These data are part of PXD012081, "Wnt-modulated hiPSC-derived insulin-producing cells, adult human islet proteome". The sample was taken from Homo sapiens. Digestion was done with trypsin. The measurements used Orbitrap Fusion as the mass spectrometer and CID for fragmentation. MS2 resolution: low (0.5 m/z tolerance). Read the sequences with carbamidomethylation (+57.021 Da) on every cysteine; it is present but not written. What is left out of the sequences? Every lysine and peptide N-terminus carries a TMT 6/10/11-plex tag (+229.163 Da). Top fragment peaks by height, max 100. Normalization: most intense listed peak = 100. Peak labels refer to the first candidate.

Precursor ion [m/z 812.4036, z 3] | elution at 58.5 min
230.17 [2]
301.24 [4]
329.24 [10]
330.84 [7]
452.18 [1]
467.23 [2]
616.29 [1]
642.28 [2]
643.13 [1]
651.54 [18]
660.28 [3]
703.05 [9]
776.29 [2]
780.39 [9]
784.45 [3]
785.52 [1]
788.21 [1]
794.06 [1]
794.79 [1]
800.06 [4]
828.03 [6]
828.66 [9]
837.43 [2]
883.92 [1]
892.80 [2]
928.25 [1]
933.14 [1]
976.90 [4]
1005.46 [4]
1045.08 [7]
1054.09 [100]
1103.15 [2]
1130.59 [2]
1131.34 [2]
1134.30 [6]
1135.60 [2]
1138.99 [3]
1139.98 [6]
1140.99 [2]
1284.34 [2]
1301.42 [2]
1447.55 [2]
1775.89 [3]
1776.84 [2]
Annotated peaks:
ion	m/z
y21²⁺	1054.09
y12²⁺ or b5	651.54
b1	329.24
y16²⁺	828.66
b6	780.39
y21³⁺	703.05
y21-H2O²⁺	1045.08
y5²⁺	330.84
y15²⁺	800.06
a1	301.24
y19²⁺	976.90
b17	1775.89
y5	660.28
b7	837.43
y17²⁺	892.80
b17 M+1	1776.84
Peptide matches:
#1 VPGPAEGPAEPAAEASDEAERR - 99%
PTMs: only the fixed ones
Elemental formula: C99[13C]4H164N29[15N]O38
Calculated mass: 2434.1927 Da
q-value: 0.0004
Protein match: Transmembrane protein 132A (TMEM132A, Q24JP5)
Protein positions: 514-535
Stretches of unproven order: P2-G3, P4-A5, P8-D17, E18-R22